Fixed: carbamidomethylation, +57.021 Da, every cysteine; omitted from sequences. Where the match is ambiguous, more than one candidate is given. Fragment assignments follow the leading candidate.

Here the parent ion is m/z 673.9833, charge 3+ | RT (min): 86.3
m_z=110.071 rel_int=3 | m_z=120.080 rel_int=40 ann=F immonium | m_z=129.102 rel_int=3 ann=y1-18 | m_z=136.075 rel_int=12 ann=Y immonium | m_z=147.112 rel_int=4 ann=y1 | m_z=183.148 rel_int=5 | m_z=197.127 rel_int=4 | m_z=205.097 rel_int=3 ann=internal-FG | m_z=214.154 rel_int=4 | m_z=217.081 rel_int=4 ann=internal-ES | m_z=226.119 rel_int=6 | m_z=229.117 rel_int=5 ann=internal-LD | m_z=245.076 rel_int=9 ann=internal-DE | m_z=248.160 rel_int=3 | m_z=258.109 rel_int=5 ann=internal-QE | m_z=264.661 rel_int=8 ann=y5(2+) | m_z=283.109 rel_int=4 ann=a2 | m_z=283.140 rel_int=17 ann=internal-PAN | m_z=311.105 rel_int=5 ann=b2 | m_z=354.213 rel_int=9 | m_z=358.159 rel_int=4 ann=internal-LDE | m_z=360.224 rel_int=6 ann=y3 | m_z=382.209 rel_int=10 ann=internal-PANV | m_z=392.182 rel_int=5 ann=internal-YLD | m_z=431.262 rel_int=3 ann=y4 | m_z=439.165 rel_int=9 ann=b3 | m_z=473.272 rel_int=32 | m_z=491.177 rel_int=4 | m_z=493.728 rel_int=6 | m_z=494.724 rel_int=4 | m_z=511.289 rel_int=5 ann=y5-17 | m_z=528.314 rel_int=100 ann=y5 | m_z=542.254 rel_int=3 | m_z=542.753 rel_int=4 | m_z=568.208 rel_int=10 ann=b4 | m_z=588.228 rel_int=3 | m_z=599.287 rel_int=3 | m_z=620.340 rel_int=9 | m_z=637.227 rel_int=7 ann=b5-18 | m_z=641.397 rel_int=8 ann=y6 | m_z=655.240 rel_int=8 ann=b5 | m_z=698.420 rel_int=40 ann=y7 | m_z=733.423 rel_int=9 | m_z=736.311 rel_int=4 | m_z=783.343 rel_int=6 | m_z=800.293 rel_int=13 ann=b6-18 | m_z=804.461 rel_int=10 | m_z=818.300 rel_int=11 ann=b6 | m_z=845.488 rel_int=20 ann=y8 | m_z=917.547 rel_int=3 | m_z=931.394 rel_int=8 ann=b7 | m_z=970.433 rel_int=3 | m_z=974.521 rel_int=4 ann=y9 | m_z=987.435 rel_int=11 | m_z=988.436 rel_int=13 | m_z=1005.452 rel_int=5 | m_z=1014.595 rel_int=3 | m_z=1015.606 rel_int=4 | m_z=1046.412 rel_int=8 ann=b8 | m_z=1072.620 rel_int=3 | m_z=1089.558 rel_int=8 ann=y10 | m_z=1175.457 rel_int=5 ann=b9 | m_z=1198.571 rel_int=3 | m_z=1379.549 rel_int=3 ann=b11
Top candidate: M[Oxidation]YQESYLDEFGIPANVK
ID confidence: secure
Modifications: oxidation on M1
Theoretical neutral mass: 2018.9295 Da
Explained intensity: 70%
Bonds covered: 14 of 16
Neutral mass: 2018.928 Da
Looks chimeric with: QLGYHSNFGPLALFPQTK (3+), giving y2 248.160, y4 473.272, y5 620.340, y6 733.423, y7 804.461, y8 917.547, y9 1014.595

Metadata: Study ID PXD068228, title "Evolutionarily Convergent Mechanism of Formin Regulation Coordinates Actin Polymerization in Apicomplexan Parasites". The sample analysed here came from Toxoplasma gondii ME49. The peptides result from digestion with trypsin. These spectra were measured on Orbitrap Eclipse.